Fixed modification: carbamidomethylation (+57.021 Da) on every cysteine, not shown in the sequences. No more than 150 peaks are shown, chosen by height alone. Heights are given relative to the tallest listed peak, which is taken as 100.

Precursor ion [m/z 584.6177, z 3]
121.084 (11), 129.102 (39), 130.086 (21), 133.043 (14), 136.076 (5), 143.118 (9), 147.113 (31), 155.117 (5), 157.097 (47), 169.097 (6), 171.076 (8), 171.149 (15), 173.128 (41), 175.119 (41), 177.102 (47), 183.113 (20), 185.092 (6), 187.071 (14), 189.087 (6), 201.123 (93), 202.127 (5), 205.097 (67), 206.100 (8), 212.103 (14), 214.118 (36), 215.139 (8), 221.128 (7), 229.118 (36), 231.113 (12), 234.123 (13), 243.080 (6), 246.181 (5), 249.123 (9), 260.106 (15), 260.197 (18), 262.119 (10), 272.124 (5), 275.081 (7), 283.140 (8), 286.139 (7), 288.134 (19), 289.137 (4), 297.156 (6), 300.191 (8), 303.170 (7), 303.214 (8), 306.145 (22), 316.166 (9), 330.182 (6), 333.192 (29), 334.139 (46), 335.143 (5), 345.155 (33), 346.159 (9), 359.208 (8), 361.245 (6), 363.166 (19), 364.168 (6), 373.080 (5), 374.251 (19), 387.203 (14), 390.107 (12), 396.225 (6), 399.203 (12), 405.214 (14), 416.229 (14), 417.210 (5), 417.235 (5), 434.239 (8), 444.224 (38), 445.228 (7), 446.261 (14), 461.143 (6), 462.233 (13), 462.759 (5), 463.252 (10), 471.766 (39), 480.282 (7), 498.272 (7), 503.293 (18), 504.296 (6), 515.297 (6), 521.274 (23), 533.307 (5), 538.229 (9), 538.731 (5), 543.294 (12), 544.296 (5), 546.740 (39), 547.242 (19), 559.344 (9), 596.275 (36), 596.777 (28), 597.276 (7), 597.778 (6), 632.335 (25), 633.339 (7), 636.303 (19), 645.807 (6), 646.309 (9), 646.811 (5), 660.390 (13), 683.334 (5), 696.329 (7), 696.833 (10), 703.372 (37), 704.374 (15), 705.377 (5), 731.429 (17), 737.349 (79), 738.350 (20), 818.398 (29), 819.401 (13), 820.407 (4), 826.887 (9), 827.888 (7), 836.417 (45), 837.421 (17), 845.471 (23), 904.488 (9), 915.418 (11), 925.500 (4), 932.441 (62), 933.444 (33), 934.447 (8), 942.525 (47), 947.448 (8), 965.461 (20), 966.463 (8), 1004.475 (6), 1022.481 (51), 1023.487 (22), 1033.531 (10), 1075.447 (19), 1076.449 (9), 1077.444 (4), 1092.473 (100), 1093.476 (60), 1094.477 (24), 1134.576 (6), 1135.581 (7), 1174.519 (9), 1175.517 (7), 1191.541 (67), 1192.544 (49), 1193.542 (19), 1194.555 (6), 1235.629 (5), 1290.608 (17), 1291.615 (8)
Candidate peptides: {"VGGFTVVCNDAEEAKR": "almost certain, 99%"}
Mods: only the fixed ones; Theoretical neutral mass: 1750.8308 Da; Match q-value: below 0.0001; Organism: Dicentrarchus labrax; Measured neutral mass: 1750.831 Da
Fragment assignments: [(129.102, "a2"), (133.043, "immonium C(cam)"), (157.097, "b2"), (175.119, "y1"), (214.118, "b3"), (262.119, "int. GGF"), (288.134, "int. GFT-H2O"), (289.137, "int. GFT-H2O 13C"), (300.191, "int. TVV"), (303.214, "y2"), (306.145, "int. GFT"), (363.166, "int. GGFT"), (364.168, "int. GGFT 13C"), (374.251, "y3"), (390.107, "int. CND"), (405.214, "int. GFTV"), (434.239, "a5"), (444.224, "b5-H2O"), (445.228, "b5-H2O 13C"), (461.143, "int. CNDA"), (462.233, "b5"), (503.293, "y4"), (504.296, "y4 13C"), (538.229, "y9-NH3++"), (538.731, "y9-NH3++ 13C"), (543.294, "b6-H2O"), (544.296, "b6-H2O 13C"), (546.740, "y9++"), (547.242, "y9++ 13C"), (596.275, "y10++"), (596.777, "y10++ 13C"), (597.276, "y10++ 13C2"), (597.778, "y10++ 13C3"), (632.335, "y5"), (633.339, "y5 13C"), (645.807, "y11++"), (646.309, "y11++ 13C"), (646.811, "y11++ 13C2"), (696.329, "y12++"), (696.833, "y12++ 13C"), (703.372, "y6"), (704.374, "y6 13C"), (705.377, "y6 13C2"), (818.398, "y7"), (819.401, "y7 13C"), (820.407, "y7 13C2"), (826.887, "y15++"), (915.418, "y8-NH3"), (932.441, "y8"), (933.444, "y8 13C"), (934.447, "y8 13C2"), (1075.447, "y9-NH3"), (1076.449, "y9-NH3 13C"), (1077.444, "y9-NH3 13C2"), (1092.473, "y9"), (1093.476, "y9 13C"), (1094.477, "y9 13C2"), (1174.519, "y10-NH3"), (1175.517, "y10-NH3 13C"), (1191.541, "y10"), (1192.544, "y10 13C"), (1193.542, "y10 13C2"), (1194.555, "y10 13C3"), (1290.608, "y11"), (1291.615, "y11 13C")]

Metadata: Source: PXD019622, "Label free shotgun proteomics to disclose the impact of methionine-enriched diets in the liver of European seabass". Organism: Dicentrarchus labrax. The sample: material: liver; time: 85 days of feeding. The protease used was trypsin. The instrument used was Q Exactive.